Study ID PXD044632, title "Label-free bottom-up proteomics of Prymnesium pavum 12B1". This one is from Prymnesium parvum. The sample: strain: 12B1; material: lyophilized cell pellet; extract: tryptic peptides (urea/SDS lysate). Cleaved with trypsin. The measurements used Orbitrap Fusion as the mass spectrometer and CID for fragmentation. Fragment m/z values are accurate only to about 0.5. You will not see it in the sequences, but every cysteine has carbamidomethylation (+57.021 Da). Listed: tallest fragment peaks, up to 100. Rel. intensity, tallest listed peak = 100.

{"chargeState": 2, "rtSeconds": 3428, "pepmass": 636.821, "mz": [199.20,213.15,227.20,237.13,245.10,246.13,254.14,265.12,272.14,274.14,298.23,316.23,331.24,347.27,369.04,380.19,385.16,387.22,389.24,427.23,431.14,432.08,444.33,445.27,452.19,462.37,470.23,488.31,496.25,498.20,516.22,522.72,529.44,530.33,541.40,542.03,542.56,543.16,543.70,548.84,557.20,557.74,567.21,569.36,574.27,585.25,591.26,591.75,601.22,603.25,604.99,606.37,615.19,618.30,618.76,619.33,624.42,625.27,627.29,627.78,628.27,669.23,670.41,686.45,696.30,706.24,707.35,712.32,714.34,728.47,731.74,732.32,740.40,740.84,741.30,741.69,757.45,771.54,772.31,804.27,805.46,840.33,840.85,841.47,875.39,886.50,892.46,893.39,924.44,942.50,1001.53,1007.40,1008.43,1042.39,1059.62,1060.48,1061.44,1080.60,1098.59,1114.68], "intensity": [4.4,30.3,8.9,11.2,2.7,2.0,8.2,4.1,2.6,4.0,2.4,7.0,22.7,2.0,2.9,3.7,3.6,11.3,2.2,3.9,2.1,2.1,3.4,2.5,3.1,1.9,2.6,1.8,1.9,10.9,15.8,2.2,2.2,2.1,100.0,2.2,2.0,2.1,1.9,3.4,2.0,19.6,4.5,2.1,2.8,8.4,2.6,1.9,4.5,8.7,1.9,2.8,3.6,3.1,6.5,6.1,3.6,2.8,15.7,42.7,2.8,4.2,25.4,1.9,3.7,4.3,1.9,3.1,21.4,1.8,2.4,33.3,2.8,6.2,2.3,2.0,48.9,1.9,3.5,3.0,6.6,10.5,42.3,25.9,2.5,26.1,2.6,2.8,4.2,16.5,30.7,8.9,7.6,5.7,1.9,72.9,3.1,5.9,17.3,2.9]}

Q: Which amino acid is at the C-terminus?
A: Arginine, i.e. R.

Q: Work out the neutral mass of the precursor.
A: It comes to 1271.627 Da, via (m/z − 1.00728) × 2.

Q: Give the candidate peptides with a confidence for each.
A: ASLDESEPIGVR
Probability: 0.99
Also possible: none

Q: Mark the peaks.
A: b3-H2O = 254.14, b3 = 272.14, y2 = 274.14, y3 = 331.24, b4 = 387.22, y4 = 444.33, b5-H2O = 498.20, b5 = 516.22, y5 = 541.40, y10(2+) = 557.74, b6-H2O = 585.25, b6 = 603.25, parent-H2O(2+) = 627.78, y6 = 670.41, b7-H2O = 714.34, b7 = 732.32, y7-NH3 = 740.40, y7 = 757.45, y8 = 886.50, b9-H2O = 924.44, b9 = 942.50, y9 = 1001.53, b11-H2O = 1080.60, b11 = 1098.59, y10 = 1114.68